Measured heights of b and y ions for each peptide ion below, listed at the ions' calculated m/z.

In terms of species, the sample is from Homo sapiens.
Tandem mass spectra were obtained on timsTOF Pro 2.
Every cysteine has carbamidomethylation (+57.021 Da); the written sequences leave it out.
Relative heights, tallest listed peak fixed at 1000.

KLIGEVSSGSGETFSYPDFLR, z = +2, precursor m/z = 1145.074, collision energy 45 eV
435.271,221 y3
541.334,240 b5
550.298,365 y4
640.403,120 b6
647.351,212 y5
727.435,221 b7
810.414,308 y6
814.467,139 b8
897.446,188 y7
1144.584,399 b12
1145.563,1000 y9
1245.632,269 b13
1331.627,144 y11
1475.680,168 y13

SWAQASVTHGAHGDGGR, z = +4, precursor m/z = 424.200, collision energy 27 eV
274.119,164 b2
289.162,582 y3
299.638,194 y6^2
335.157,180 y7^2
345.156,221 b3
363.668,368 y8^2
404.189,333 y4
432.197,311 y9^2
461.210,566 y5
482.721,258 y10^2
532.255,212 y11^2
575.771,262 y12^2
598.269,288 y6
611.290,354 y13^2
669.306,189 y7
726.328,1000 y8
863.387,249 y9
964.434,121 y10

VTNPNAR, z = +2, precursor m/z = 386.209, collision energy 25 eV
246.156,523 y2
360.199,490 y3
457.252,980 y4
526.262,338 b5
571.295,1000 y5
672.342,927 y6

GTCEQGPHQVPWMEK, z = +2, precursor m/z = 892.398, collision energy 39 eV
407.196,371 y3
448.150,382 b4
576.208,113 b5
593.275,328 y4
633.230,258 b6
690.328,1000 y5
789.396,403 y6
867.341,312 b8
917.455,274 y7
995.400,339 b9
1054.514,48 y8
1094.468,479 b10
1151.567,247 y9
1208.588,231 y10
1336.647,140 y11
1377.600,661 b12
1508.641,376 b13

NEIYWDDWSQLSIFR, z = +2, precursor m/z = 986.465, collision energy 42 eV
244.093,729 b2
322.187,54 y2
357.177,1000 b3
520.240,205 b4
522.303,464 y4
635.388,398 y5
706.320,500 b5
763.446,253 y6
821.346,741 b6
850.478,349 y7
936.373,157 b7
1036.557,307 y8
1122.453,331 b8
1151.584,139 y9
1266.611,392 y10
1452.691,289 y11
1615.754,169 y12

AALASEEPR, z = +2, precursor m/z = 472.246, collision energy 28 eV
272.172,508 y2
401.214,405 y3
530.257,373 y4
617.289,571 y5
688.326,1000 y6
801.410,508 y7
872.447,286 y8

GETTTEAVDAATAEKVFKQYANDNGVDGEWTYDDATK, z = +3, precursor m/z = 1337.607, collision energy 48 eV
319.198,481 y3
490.214,434 b5
619.257,660 b6
690.294,340 b7
712.315,443 y6
789.362,604 b8
813.362,358 y7
904.389,321 b9
989.492,557 b19^2
1145.498,642 y20^2
1185.506,500 y10
1221.077,1000 b23^2
1300.533,321 y11
1332.614,415 y23^2
1347.591,406 b14
1611.729,585 y29^2

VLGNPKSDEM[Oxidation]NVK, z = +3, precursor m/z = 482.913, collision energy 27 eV
360.224,397 y3
483.732,555 y8^2
532.258,756 y9^2
589.280,302 y10^2
617.790,555 y11^2
636.302,239 y5
674.332,1000 y12^2
696.404,100 b7
751.329,220 y6
838.361,368 y7
966.456,297 y8
1063.509,316 y9

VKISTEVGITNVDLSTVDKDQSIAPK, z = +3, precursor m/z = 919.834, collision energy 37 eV
228.171,432 b2
244.166,896 y2
315.203,352 y3
341.255,304 b3
428.287,600 y4
443.753,544 y8^2
529.334,280 b5
550.801,560 y10^2
643.377,384 y6
658.377,336 b6
678.872,392 b13^2
757.445,328 b7
758.404,592 y7
758.896,392 y14^2
814.467,72 b8
886.499,72 y8
915.976,360 y17^2
972.518,616 y18^2
1001.029,568 y19^2
1001.526,1000 y9
1050.563,616 y20^2
1058.063,656 b20^2
1100.595,304 y10
1115.084,272 y21^2
1165.608,592 y22^2
1209.124,432 y23^2
1222.150,488 b23^2
1257.668,296 b24^2
1265.666,528 y24^2
1288.674,496 y12
1356.737,400 b13
1516.785,328 y14

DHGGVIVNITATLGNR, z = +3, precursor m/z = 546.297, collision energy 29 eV
289.162,189 y2
310.115,278 b3
346.183,377 y3
367.136,344 b4
459.267,335 y4
466.204,382 b5
503.769,1000 b10^2
560.315,420 y5
579.289,821 b6
631.352,448 y6
678.357,901 b7
732.400,778 y7
792.400,557 b8
845.484,292 y8
905.484,94 b9
959.527,269 y9

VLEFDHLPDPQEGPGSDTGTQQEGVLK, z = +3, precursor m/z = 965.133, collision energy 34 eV
260.197,602 y2
342.202,92 b3
416.287,959 y4
545.329,102 y5
646.320,775 b11^2
673.388,510 y6
708.852,939 y14^2
710.841,745 b12^2
737.363,592 y15^2
739.352,561 b13^2
741.357,265 b6
787.878,643 b14^2
801.884,673 y16^2
816.389,694 b15^2
854.441,418 b7
859.905,612 b16^2
914.440,1000 y18^2
959.516,755 y9
967.942,704 b18^2
996.453,929 b19^2
1066.520,541 b9
1077.021,918 y21^2
1163.573,214 b10
1175.590,500 y11
1262.622,306 y12
1276.599,745 y24^2
1317.601,959 b25^2
1374.143,541 b26^2
1416.697,541 y14
1473.718,449 y15
1477.696,122 b13

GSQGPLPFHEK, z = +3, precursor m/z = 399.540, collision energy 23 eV
276.155,215 y2
413.214,557 y3
560.283,503 y4
657.336,1000 y5
770.420,530 y6
867.472,416 y7
924.494,369 y8

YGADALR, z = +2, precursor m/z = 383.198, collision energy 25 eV
288.203,64 y2
359.240,188 y3
407.156,60 b4
474.267,167 y4
545.304,107 y5
602.326,1000 y6

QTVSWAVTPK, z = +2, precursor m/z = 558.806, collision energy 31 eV
244.166,792 y2
345.213,594 y3
444.282,583 y4
515.319,562 y5
673.330,1000 b6
701.398,677 y6
788.430,708 y7
887.499,615 y8
988.546,94 y9